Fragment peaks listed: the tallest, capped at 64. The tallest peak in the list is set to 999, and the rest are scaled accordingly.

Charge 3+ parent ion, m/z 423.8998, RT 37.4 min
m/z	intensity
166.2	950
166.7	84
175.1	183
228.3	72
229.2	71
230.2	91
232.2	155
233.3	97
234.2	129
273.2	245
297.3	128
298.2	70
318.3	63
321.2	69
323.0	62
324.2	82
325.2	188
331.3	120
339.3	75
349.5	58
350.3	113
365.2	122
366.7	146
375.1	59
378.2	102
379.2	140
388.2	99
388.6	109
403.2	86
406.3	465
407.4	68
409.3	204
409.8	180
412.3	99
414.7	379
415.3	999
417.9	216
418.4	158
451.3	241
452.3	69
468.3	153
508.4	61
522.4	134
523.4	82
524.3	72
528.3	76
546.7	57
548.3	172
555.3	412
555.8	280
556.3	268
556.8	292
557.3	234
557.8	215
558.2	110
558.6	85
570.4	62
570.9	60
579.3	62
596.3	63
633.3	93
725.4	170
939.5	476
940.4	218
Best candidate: (+304.21)-YQEVDRR
Conf.: very likely, 95%
Competing matches: none
Modified residues: a TMTpro tag on the N-terminus
Molecular formula: C48[13C]7H89N15[15N]2O17
Error: -1.7 ppm
Cleavages seen: 5 of 6
Species: Homo sapiens
Neutral mass: 1268.678 Da
Order taken from the database: V4-D5
Fragment ions: 166.2 y2^2+, 175.1 y1, 273.2 y4^2+, 331.3 y2, 468.3 b1, 528.3 y4-NH3, 548.3 b6^2+, 579.3 b2-NH3, 596.3 b2, 725.4 b3, 939.5 b5, 940.4 b5 isotope

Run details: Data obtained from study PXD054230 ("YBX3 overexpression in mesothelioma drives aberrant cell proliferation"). The sample derives from Homo sapiens. Sample conditions: material: cultured cells; extract: OOPS interface (RNA-bound proteins); mixed conditions: mesothelioma patient-derived cell lines 7T, 8T, 13T and healthy primary control cells. The protease here was trypsin. Note that the data were acquired on Orbitrap Fusion Lumos with CID fragmentation. The fragment scans are low resolution (about ±0.5 m/z).